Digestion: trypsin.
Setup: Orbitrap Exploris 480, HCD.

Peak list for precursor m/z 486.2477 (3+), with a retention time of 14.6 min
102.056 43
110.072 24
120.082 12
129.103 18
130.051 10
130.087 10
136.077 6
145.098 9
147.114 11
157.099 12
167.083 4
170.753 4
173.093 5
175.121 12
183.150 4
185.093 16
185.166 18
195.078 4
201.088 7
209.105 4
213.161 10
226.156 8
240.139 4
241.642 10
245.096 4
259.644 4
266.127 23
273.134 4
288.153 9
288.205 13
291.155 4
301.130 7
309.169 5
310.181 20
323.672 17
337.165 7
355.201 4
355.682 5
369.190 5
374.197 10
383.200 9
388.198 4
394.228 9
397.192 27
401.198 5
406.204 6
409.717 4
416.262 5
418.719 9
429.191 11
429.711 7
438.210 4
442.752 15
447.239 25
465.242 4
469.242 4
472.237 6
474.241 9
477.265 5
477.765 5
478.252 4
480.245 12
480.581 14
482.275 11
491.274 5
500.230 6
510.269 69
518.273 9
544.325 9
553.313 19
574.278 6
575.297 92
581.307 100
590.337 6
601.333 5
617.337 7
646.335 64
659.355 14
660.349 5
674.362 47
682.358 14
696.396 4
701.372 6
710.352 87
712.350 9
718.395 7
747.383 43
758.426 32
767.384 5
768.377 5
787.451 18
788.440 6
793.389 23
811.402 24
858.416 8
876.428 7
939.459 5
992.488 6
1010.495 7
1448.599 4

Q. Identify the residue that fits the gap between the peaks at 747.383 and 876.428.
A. It works out to 129.045, which fits glutamate (E) (residue mass 129.043).

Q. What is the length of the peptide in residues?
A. 13 residues long.

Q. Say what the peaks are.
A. imm E at 102.056; imm H at 110.072; y1-H2O at 129.103; y1-NH3 at 130.087; imm Y at 136.077; TA-CO internal at 145.098; y1 at 147.114; TA internal at 173.093; AE internal at 201.088; AH internal at 209.105; y4 2+ at 259.644; GAH internal at 266.127; HY-CO internal at 273.134; y5 2+ at 288.153; b5 2+ at 291.155; HY internal at 301.130; y2 at 310.181; y6 2+ at 323.672; AGAH internal at 337.165; b6 2+ at 355.682; a3 at 369.190; y7 2+ at 374.197; b7-H2O 2+ at 397.192; b7 2+ at 406.204; GAHY internal at 429.191; y8-H2O 2+ at 429.711; y3 at 447.239; y9 2+ at 474.241; p-H2O 3+ at 480.245; p-H2O 3+ 13C at 480.581; a4 at 482.275; b4 at 510.269; y4 at 518.273; a5 at 553.313; b11 2+ at 574.278; y5 at 575.297; b5 at 581.307; y6 at 646.335; a6 at 682.358; b6 at 710.352; y7 at 747.383; b7-H2O at 793.389; b7 at 811.402; y8-H2O at 858.416; y8 at 876.428; b9 at 939.459; b10-H2O at 992.488; b10 at 1010.495

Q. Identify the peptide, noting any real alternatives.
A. (-17.03)-QRELAETAGAHYK - 0.99

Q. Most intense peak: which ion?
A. The peak at m/z 581.307 is assigned to b5, which represents the first 5 residues (QRELA), charge 1+.